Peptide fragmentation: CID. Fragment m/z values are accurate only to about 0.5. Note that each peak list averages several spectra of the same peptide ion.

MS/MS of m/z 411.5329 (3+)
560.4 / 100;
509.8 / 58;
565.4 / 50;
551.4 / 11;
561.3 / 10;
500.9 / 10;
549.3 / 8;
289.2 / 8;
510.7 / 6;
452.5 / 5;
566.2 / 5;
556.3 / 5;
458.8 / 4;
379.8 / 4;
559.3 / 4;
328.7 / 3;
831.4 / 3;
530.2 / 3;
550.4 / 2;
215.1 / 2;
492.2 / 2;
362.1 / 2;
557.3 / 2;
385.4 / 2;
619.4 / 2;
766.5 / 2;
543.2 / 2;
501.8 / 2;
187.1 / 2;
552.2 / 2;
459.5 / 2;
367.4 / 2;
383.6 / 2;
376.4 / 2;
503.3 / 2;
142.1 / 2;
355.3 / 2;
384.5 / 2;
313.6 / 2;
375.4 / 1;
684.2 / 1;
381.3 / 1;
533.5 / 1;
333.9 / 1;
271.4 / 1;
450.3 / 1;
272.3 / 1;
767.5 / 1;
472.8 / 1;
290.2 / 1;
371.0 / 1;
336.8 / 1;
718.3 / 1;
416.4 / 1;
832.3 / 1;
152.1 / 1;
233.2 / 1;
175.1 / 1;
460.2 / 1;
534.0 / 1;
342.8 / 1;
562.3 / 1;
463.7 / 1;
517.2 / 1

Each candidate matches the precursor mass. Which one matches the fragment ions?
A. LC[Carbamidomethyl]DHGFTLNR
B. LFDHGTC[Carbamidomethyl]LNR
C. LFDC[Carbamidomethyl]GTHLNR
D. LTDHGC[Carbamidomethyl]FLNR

(D)

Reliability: 0.99
Fragment ions: 215.1 (b2); 289.2 (y2); 452.5 (y7^2); 500.9 (y8-18^2); 509.8 (y8^2); 549.3 (y4); 550.4 (y4+i); 551.4 (y9-18^2); 560.4 (y9^2); 766.5 (y6); 767.5 (y6+i); 831.4 (b7); 832.3 (b7+i)